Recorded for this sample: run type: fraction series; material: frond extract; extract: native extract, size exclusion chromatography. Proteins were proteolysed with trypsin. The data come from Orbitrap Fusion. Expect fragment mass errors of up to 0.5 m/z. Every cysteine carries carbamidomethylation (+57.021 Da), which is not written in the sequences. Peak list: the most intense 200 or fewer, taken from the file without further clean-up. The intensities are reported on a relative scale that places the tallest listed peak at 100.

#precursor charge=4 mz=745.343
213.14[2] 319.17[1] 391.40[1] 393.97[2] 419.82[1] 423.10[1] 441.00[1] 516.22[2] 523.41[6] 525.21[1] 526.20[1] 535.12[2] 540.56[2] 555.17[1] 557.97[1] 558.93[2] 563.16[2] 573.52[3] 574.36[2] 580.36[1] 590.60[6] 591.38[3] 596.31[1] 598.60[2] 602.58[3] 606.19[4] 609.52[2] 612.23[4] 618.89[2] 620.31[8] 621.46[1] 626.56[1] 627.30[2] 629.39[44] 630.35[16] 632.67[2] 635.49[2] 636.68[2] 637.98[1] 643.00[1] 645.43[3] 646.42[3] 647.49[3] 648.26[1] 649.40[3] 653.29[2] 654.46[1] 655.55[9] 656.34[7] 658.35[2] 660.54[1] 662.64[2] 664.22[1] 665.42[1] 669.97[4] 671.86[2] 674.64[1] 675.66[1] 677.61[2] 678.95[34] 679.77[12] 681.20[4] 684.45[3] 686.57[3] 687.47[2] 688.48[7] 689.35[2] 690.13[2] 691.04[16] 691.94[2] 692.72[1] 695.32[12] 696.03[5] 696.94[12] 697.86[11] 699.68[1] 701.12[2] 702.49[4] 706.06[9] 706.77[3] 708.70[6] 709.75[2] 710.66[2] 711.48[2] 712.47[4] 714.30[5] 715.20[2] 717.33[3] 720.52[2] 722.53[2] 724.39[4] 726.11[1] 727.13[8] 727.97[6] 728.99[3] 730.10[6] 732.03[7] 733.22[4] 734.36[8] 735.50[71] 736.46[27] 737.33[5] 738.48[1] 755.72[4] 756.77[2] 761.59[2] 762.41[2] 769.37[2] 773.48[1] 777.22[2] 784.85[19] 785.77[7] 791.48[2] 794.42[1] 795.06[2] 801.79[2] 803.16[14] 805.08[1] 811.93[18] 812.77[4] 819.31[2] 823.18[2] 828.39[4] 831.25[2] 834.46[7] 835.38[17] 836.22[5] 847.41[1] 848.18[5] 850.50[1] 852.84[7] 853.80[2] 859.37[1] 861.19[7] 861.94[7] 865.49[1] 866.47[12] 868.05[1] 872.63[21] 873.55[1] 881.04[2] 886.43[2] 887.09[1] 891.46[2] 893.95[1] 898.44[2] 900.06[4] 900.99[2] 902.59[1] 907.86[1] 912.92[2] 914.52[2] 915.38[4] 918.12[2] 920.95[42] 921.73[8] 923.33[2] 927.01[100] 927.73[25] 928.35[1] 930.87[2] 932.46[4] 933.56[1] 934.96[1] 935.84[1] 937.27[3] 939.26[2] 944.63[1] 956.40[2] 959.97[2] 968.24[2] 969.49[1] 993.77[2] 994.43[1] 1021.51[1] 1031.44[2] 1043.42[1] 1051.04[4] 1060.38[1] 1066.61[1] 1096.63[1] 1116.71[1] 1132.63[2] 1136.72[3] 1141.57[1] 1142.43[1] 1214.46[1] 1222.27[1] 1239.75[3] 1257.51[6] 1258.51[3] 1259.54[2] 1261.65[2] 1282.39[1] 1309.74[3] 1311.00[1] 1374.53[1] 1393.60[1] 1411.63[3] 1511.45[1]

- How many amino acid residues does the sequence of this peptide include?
  26 residues in total.

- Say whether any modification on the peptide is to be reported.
  Negative.

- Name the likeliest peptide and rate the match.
  SLYDNDTQKDETVLVPDNTSDTDHQK
ID confidence: 0.99
Other candidates: none

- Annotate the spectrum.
  927.01 [y24^3+], 735.50 [y13^2+], 629.39 [y11^2+], 920.95 [y24-18^3+], 678.95 [y12^2+], 872.63 [y23^3+], 784.85 [y14^2+], 811.93 [b14^2+], 835.38 [y15^2+], 803.16 [b14-18^2+], 696.94 [b12-18^2+], 866.47 [y23-18^3+], 655.55 [b11^2+], 706.06 [b12^2+], 1257.51 [y11], 900.06 [y16^2+], 937.27 [b8], 1258.51 [y11 iso1]